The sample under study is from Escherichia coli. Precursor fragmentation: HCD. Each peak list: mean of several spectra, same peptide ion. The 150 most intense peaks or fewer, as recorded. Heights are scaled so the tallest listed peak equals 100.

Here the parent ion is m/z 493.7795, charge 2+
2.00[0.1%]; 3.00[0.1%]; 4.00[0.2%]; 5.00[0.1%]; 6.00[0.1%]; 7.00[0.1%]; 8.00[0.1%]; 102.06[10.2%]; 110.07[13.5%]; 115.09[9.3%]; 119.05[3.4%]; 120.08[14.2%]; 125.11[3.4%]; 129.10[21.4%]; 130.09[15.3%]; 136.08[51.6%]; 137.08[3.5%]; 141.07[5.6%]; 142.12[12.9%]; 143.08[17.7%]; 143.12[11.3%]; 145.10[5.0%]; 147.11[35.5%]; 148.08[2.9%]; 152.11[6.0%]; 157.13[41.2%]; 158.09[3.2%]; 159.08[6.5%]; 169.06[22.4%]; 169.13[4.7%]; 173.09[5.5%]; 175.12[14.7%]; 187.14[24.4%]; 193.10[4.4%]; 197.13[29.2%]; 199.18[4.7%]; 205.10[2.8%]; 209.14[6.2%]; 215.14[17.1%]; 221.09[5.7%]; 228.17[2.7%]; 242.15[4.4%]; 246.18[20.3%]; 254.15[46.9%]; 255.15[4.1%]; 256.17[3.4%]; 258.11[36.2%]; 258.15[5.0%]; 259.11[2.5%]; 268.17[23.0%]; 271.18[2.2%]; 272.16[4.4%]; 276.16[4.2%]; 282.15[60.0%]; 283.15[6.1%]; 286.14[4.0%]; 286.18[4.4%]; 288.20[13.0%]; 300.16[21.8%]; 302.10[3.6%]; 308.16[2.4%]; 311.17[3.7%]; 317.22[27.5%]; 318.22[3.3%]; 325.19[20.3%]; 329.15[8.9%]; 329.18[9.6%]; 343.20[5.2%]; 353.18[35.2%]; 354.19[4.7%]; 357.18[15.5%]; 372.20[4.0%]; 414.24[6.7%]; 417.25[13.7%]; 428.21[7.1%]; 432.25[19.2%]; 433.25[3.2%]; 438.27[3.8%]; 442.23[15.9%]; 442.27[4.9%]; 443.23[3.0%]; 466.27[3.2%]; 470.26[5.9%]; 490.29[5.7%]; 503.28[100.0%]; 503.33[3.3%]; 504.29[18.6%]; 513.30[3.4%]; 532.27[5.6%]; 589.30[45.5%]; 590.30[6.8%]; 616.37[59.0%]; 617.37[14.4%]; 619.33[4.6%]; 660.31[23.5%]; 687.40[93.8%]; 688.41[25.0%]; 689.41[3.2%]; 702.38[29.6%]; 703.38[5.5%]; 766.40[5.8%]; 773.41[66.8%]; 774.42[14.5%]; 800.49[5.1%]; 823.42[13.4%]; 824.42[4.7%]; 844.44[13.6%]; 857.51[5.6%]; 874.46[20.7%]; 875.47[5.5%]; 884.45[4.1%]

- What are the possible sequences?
  EGIAIADAVK (0.99)

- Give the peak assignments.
  a1 = 102.06 | y1-H2O = 129.10 | y1-NH3 = 130.09 | y1 = 147.11 | a2 = 159.08 | b2-H2O = 169.06 | y2-H2O = 228.17 | internal GIA = 242.15 | y2 = 246.18 | internal AIA = 256.17 | internal ADA = 258.11 | internal ADA M+1 = 259.11 | a3 = 272.16 | b3-H2O = 282.15 | b3-H2O M+1 = 283.15 | internal DAV = 286.14 | b3 = 300.16 | y3 = 317.22 | y3 M+1 = 318.22 | b4-H2O = 353.18 | b4-H2O M+1 = 354.19 | internal ADAV = 357.18 | y4-H2O = 414.24 | y4 = 432.25 | y4 M+1 = 433.25 | b5-H2O = 466.27 | y5 = 503.28 | y5 M+1 = 504.29 | y6 = 616.37 | y6 M+1 = 617.37 | y7 = 687.40 | y7 M+1 = 688.41 | y7 M+2 = 689.41 | y8 = 800.49 | y9 = 857.51

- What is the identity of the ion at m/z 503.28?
  The peak at m/z 503.28 is assigned to y5, which represents the last 5 residues (ADAVK), charge 1+.

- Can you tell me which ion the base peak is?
  The peak at m/z 503.28 is the ion y5, which here means the last 5 residues (ADAVK), charge 1+.

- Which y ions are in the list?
  y1, y2, y3, y4, y5, y6, y7, y8 and y9.